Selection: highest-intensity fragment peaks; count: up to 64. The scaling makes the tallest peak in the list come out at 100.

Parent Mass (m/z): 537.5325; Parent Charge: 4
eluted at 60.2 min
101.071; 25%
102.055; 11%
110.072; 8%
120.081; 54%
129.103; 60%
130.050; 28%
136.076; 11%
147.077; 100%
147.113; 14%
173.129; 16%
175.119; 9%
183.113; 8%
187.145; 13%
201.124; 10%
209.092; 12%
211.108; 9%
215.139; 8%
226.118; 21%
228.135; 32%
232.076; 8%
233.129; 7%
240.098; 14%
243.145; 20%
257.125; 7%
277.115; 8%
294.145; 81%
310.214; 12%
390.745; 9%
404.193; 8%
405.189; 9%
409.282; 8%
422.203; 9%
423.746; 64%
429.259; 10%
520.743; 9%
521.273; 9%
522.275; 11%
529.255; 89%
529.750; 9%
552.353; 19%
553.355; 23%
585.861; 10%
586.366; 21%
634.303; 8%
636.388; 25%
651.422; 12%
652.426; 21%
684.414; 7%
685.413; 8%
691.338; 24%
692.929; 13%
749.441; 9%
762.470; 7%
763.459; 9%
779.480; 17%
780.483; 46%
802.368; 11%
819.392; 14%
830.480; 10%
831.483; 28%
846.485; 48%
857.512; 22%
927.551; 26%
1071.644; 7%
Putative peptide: AC(cam)MEN(deam)GVLTVTIPKEEVKK
Confidence: 80%
Alternative assignments: none of these [20%]
Explained peaks:
- 147.113: y1
- 857.512: y7
- 429.259: y7++
- 1071.644: y9
- 585.861: y10++
- 636.388: y11++
- 692.929: y12++
- 232.076: b2
- 129.103: y1-H2O
- 684.414: y12-NH3++
- 102.055: imm. E

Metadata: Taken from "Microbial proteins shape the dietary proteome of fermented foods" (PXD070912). Recorded for this sample: material: tempeh; extract: SDS lysate, S-Trap tryptic peptides. Proteolytic enzyme: trypsin. Instrument = Orbitrap Exploris 480; fragmentation = HCD.